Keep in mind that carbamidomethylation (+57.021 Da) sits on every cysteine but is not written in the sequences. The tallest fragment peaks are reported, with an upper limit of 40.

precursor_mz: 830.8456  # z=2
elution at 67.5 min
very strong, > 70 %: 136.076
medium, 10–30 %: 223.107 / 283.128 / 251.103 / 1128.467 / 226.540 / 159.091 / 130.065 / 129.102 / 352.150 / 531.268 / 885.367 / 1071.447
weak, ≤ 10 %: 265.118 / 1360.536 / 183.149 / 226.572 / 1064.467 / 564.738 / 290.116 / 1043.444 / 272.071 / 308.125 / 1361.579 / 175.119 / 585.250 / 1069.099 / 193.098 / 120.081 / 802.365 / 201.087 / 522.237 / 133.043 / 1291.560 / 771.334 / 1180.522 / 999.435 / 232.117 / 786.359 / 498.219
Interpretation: VM[Oxidation]NHSWGGWGYSYT
Posterior probability: 90%
Runners-up: VMNH[Oxidation]SWGGWGYSYT (5%)
PTMs: oxidation on M2
Chemical formula: C76H97N19O22S
Theoretical neutral mass: 1659.6776 Da
Error: -0.6 ppm
Share of listed intensity explained: 65%
Bond coverage: 7 of 13
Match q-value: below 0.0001
Neutral mass: 1659.677 Da
Order taken from the database: V1-H4, Y11-S12, Y13-T14
Fragment assignments under the best match: 283.128: y2 | 498.219: b4 | 585.250: b5 | 771.334: b6 | 885.367: b8 | 1071.447: b9 | 1128.467: b10 | 564.738: b10^2+ | 265.118: y2-H2O | 352.150: y3-H2O | 1064.467: b10-CH4SO | 1360.536: b12-H2O | 223.107: internal YS-CO | 251.103: internal YS | 290.116: internal GYS-H2O | 308.125: internal GYS | 136.076: immonium Y | 159.091: immonium W

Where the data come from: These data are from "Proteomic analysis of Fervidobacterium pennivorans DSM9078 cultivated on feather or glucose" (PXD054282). The sample material stems from Fervidobacterium pennivorans DSM 9078. Sample conditions: strain: DSM 9078; genome: CP003260. The protease here was trypsin. The instrument in this experiment was Orbitrap Exploris 480.